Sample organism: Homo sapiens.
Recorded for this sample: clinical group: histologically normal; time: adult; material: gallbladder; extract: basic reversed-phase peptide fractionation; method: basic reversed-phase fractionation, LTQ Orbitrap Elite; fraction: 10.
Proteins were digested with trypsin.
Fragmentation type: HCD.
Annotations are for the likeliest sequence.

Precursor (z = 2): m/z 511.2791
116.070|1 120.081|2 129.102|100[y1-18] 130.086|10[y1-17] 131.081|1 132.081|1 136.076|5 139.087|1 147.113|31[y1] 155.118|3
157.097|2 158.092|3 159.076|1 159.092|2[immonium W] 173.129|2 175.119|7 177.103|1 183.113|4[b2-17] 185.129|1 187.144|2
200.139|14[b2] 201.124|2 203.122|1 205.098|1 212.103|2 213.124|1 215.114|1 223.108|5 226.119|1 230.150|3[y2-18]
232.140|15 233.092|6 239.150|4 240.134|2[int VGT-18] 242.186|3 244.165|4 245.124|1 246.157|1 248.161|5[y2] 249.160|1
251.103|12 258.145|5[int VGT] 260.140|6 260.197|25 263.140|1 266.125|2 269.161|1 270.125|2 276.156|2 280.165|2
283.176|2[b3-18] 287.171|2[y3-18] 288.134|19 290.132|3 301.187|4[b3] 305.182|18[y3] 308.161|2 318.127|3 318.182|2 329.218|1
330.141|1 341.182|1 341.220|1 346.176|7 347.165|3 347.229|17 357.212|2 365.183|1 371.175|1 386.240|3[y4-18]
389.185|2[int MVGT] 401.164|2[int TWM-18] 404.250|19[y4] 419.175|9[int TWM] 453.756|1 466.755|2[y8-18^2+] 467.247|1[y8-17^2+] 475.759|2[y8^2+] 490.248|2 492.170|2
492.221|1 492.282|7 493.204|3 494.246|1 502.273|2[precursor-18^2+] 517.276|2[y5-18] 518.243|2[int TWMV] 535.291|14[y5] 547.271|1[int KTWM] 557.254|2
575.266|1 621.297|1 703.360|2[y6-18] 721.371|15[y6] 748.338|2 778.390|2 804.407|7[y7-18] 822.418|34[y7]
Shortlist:
* AKTWMVGTK: 99%
Calculated mass: 1020.5426 Da | Precursor mass error: +1.0 ppm | Backbone bonds with an ion: 8 of 8 | From protein: EH domain-containing protein 2 (EHD2, Q9NZN4) | Residues whose order the peaks leave open: none